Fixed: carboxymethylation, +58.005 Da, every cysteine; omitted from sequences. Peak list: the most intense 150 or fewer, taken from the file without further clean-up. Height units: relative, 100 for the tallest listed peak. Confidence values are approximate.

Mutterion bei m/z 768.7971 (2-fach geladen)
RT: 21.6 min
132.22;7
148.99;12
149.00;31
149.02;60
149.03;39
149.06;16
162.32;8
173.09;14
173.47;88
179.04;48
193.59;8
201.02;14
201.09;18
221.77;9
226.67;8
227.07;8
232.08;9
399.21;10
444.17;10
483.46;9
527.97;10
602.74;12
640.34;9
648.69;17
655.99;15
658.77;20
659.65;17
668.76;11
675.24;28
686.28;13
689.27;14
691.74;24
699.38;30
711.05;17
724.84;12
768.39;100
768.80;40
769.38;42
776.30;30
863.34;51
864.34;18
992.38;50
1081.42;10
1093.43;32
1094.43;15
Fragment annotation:
y3	399.21
y5	689.27
y6	776.30
y7	863.34
y8	992.38
y9	1093.43
y11 2+	668.76
b2	201.09
b4	444.17
y10-NH3 2+	602.74
a2	173.09
prec 2+	768.80
y7 iso1	864.34
y9 iso1	1094.43
Best candidate: AEDQTESSCESHR (99%)
PTMs: only the fixed ones; Formula: C57H89N19O29S; Theoretical neutral mass: 1535.5794 Da; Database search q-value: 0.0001; Source protein: Multiple myeloma tumor-associated protein 2 (MMTAG2, Q9BU76); Protein positions: 171-183; Taxon: Homo sapiens; Precursor neutral mass: 1535.580 Da; Residues whose order the peaks leave open: A1-E2, D3-Q4, C9-E10, S11-R13

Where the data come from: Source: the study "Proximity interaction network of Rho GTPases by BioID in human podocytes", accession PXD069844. The analysed material came from Homo sapiens. Sample conditions: material: immortalized podocytes, streptavidin pulldown; treatment: BioID bait Rac1; genotype: nucleotide-free mutant. The digesting enzyme was trypsin. The instrument used was Orbitrap Fusion.